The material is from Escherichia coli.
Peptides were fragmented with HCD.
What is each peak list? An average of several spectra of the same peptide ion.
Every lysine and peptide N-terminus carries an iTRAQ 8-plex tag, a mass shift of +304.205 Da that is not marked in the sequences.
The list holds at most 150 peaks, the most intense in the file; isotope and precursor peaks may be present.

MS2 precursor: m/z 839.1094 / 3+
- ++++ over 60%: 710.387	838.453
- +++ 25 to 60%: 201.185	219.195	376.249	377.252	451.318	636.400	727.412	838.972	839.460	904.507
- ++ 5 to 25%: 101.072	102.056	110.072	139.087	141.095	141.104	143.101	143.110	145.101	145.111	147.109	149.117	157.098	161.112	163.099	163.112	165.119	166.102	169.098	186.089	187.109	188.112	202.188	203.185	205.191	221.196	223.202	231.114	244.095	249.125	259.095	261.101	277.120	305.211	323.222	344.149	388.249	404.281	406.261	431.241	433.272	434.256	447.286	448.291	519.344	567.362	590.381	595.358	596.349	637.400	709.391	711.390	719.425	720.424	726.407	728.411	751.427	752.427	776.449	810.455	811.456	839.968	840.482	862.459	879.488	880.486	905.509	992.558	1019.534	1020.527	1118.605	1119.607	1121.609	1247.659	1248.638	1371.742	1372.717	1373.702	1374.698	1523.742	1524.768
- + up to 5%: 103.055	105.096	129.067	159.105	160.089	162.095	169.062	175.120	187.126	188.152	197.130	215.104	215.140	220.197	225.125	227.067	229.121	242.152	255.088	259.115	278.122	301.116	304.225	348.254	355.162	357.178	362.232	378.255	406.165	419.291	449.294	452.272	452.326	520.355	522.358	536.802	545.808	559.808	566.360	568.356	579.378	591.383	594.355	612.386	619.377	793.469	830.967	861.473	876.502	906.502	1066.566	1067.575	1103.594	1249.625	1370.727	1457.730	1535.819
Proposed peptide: TLAEGQN[+0.9840]VEFEIQDGQK - confident
Modified residues: deamidation on N7
Elemental formula: C95[13C]14H175N27[15N]2O38
Theoretical neutral mass: 2514.3063 Da
Backbone bonds with an ion: 16 of 16
Organism: Escherichia coli
Residues whose order the peaks leave open: none
Labelled peaks: y1 (451.318), b6 (904.507), y3 (636.400), b4 (719.425), cleaved tag (305.211), b3 (590.381), y4 (751.427), b2 (519.344), b7 (1019.534), y5 (879.488), b1 (406.261), b8 (1118.605), b9 (1247.659), immonium E (102.056), b6 M+1 (905.509), y5-NH3 (862.459), b4 M+1 (720.424), immonium Q (101.072), b7 M+1 (1020.527), y4 M+1 (752.427), y5-H2O^2 (431.241), b11 M+1 (1524.768), b8 M+1 (1119.607), b5 (776.449), y5 M+1 (880.486), int(N[+0.9840]VE) (344.149), y7 (1121.609), y3 M+1 (637.400), y6 (992.558), b11 (1523.742), int(EFE) (406.165), int(GQN[+0.9840]) (301.116), b2 M+1 (520.355), b3 M+1 (591.383), y2 (579.378), int(IQD) (357.178), y1 M+1 (452.326), y5-H2O (861.473), a6 (876.502), b6 M+2 (906.502), y7-H2O (1103.594), y3-NH3 (619.377)